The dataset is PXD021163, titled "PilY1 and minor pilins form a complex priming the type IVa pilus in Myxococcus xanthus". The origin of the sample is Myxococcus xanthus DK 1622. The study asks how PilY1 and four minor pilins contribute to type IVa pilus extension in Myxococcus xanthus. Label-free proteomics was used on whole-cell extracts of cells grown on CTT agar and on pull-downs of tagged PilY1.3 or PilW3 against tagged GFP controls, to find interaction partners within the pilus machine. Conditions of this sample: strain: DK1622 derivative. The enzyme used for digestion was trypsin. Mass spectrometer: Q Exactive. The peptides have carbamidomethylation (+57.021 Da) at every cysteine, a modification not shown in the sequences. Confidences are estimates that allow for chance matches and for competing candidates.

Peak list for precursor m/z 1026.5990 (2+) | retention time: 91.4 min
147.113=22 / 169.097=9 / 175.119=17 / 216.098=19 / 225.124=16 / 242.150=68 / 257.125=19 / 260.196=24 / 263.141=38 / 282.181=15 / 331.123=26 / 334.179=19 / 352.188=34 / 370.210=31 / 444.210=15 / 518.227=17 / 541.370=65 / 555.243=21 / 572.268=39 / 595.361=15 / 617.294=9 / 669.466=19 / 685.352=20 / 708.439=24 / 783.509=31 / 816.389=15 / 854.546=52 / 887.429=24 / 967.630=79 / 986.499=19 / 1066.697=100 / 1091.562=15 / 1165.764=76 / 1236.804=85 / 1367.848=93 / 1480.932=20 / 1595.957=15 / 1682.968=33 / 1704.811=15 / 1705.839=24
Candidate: LQQSDIMAVVLANKPAIIK
Confidence: 99%
Other possibilities: none in contention
Modifications: none | Monoisotopic mass: 2051.1813 Da | Matched intensity: 80% | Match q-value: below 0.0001 | Protein: Adventurous gliding motility protein AgmX (agmX, Q1D2V2) | Organism: Myxococcus xanthus | Residues the ladder does not order: L1-Q2, P15-I17
Identified fragments:
m/z 147.113: y1+
m/z 169.097: int. PA
m/z 216.098: int. QS
m/z 225.124: b2-NH3+
m/z 242.150: b2+
m/z 257.125: int. QQ
m/z 260.196: y2+
m/z 282.181: int. PAI
m/z 331.123: int. QSD
m/z 370.210: b3+
m/z 444.210: int. QSDI
m/z 541.370: y5+
m/z 555.243: b5-NH3+
m/z 572.268: b5+
m/z 669.466: y6+
m/z 685.352: b6+
m/z 783.509: y7+
m/z 816.389: b7+
m/z 854.546: y8+
m/z 887.429: b8+
m/z 967.630: y9+
m/z 986.499: b9+
m/z 1066.697: y10+
m/z 1165.764: y11+
m/z 1236.804: y12+
m/z 1367.848: y13+
m/z 1480.932: y14+
m/z 1595.957: y15+